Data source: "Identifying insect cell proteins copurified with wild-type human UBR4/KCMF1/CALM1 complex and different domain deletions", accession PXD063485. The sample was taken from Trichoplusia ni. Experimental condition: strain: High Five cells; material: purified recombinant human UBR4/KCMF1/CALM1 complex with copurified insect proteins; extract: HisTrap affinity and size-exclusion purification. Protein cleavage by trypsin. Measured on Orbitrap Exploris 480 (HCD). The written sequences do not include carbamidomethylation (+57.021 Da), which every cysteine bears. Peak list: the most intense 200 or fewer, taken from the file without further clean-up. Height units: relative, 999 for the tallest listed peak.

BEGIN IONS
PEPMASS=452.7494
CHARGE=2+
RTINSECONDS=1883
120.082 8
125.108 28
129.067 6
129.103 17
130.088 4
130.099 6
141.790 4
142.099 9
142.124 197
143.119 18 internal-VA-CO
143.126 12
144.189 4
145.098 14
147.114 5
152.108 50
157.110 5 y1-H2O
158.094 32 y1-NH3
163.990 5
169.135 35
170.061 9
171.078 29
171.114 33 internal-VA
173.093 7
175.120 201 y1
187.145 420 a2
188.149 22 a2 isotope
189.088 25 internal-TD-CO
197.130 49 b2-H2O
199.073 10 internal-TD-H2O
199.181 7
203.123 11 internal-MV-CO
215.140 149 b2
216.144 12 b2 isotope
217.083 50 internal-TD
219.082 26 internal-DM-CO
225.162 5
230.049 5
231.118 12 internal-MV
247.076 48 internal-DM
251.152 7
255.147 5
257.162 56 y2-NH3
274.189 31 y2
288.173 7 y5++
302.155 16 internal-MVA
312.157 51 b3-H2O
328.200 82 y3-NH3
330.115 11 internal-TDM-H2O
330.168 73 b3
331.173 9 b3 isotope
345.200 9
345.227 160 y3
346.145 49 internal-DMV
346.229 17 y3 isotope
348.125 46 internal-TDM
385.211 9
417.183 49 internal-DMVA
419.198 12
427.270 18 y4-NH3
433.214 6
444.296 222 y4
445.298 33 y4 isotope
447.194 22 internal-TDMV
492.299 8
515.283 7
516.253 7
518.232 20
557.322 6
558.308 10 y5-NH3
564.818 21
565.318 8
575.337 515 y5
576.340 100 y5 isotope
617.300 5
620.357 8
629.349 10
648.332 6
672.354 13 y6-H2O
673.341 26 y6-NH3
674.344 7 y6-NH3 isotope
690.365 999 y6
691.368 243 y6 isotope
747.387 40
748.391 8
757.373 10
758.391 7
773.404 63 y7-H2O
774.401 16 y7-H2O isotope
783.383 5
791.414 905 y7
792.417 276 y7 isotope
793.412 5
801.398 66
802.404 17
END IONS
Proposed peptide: ITDMVAVR (confident)
Mods: none; Molecular formula: C38H69N11O12S; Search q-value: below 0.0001; Protein: Protein purity of essence (LOC113494523, A0A7E5VK81); Position in protein: 2285-2292; Taxon: Trichoplusia ni; Residues the ladder does not order: none